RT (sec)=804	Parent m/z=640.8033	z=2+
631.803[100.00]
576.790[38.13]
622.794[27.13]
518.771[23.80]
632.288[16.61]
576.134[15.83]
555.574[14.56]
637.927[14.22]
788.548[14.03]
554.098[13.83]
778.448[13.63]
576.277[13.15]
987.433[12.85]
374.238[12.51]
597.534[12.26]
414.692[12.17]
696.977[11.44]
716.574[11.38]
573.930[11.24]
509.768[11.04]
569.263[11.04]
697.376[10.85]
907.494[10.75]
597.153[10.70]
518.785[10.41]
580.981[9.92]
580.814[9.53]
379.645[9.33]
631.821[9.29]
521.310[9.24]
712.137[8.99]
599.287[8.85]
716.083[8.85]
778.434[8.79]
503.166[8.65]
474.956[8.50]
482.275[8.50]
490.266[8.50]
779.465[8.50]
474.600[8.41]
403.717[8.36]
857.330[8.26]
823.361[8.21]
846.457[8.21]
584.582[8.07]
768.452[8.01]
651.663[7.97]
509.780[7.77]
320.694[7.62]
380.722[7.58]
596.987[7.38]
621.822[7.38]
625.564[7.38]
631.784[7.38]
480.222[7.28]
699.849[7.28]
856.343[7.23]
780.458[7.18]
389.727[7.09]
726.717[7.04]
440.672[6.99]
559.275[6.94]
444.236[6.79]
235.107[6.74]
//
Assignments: 380.722: y6-H2O(2+); 389.727: y6(2+); 503.166: b4; 509.768: y8-H2O(2+); 518.771: y8(2+); 521.310: y4; 576.277: y9(2+); 631.803: precursor-H2O(2+); 632.288: precursor-NH3(2+); 778.448: y6; 856.343: b7-H2O; 857.330: b7-NH3; 907.494: y7; 987.433: b8
Sequence: EDEEEKNLFK - 0.99
PTMs: none
Calculated mass: 1279.5932 Da
Explained intensity: 33%
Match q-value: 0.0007
Protein: Translational activator of cytochrome c oxidase 1 (Taco1, Q8K0Z7)
Taxon: Mus musculus
Neutral mass: 1279.592 Da

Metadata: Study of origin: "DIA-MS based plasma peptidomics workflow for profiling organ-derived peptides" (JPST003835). Material from Mus musculus was analysed. Experimental condition: material: liver; extract: endogenous peptide extract. Enzyme: none (no digestion step). MS instrument: timsTOF HT.